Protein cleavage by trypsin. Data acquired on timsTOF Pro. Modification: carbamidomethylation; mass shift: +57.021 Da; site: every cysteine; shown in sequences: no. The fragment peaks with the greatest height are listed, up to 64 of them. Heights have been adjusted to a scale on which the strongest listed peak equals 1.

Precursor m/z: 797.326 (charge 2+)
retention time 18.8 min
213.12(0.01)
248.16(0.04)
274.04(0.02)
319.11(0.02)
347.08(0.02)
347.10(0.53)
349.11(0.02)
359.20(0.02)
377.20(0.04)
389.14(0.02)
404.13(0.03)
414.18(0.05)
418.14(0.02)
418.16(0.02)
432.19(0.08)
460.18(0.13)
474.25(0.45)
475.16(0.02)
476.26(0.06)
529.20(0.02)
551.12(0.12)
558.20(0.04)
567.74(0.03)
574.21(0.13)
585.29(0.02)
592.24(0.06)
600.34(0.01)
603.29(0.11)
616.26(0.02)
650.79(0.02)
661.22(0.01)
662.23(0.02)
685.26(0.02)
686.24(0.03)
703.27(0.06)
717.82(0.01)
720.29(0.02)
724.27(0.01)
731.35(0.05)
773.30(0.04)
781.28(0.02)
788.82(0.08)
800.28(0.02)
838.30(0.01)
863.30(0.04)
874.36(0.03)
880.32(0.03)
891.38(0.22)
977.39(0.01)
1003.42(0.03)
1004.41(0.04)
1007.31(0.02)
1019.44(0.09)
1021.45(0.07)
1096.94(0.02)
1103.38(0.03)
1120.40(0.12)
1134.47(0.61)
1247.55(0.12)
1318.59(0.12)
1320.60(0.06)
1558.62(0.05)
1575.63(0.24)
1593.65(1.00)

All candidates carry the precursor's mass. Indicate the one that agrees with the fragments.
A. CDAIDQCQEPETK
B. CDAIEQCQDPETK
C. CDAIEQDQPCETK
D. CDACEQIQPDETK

A, that is, CDAIDQCQEPETK.

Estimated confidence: 0.99
Fragment ions: y2 = 248.16; y3 = 377.20; y4 = 474.25; y5 = 603.29; y6 = 731.35; y7 = 891.38; y8 = 1019.44; y9 = 1134.47; y9++ = 567.74; y10 = 1247.55; y11 = 1318.59; b3 = 347.10; b4 = 460.18; b6 = 703.27; b7 = 863.30; b9 = 1120.40; y3-H2O = 359.20; y5-H2O = 585.29; y7-NH3 = 874.36; y11-H2O++ = 650.79; b6-H2O = 685.26; b6-NH3 = 686.24; b9-NH3 = 1103.38; a3 = 319.11; a4 = 432.19; prec = 1593.65; int. CQE = 418.14